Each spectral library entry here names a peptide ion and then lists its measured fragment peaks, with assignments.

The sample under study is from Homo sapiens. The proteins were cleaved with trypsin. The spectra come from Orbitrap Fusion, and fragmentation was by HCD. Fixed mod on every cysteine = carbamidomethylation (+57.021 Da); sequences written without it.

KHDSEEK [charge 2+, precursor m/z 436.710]
129.102	52	y1-H2O
130.086	41	y1-NH3
147.113	34	y1
155.081	22	?
173.426	11	?
223.155	15	?
240.134	9	?
258.144	23	y2-H2O
276.153	15	y2
373.183	15	?
427.704	8	parent-H2O 2+
440.228	6	a4
451.195	6	b4-NH3
468.219	48	b4
569.270	73	a5
597.262	70	b5
680.298	5	?
698.310	100	a6
726.308	68	b6
743.327	15	?
744.320	39	y6
Conf.: 0.95

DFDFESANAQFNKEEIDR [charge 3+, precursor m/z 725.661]
120.080	28	immonium F
141.865	5	?
173.424	16	?
175.118	10	y1
235.108	100	a2
263.103	35	b2
277.119	7	FE internal
378.129	26	b3
495.031	48	?
532.275	6	y4
661.317	20	y5
689.042	21	?
706.068	40	?
717.856	7	y12 2+
718.341	7	?
761.368	23	y13 2+
761.867	24	y13 2+ isotope
808.378	7	?
816.883	9	y14-H2O 2+
825.887	10	y14 2+
899.411	19	y15 2+
900.432	9	?
903.445	21	y7
956.940	9	y16 2+
1020.785	8	?
1050.520	30	y8
1178.578	11	y9
1249.626	13	y10
1363.643	7	y11
Conf.: 0.99